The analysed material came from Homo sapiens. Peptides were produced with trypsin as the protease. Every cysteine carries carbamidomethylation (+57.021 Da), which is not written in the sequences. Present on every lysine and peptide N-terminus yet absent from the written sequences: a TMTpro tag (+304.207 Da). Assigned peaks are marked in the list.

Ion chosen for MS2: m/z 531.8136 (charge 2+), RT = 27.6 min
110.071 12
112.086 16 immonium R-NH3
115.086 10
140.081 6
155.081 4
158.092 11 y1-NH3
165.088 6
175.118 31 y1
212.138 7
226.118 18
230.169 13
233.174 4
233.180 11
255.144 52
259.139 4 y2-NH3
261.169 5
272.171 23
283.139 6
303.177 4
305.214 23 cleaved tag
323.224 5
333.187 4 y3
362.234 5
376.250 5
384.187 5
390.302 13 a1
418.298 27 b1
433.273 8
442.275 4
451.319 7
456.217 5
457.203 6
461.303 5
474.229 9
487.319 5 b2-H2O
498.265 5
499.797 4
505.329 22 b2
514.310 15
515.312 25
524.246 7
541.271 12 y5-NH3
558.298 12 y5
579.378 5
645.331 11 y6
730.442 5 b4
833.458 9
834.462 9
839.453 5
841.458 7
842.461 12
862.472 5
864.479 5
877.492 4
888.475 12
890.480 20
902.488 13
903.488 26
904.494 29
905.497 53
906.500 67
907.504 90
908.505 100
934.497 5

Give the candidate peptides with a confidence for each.
LSPQGTR
Posterior probability: 0.85
Alternatives: anything else (0.15)

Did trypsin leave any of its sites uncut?
No site was missed.

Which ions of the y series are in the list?
y1, y3, y5 and y6.

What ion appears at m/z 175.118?
Ion y1 is the peak at m/z 175.118: the last residue (R), charge 1+.

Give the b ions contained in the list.
b1, b2 and b4.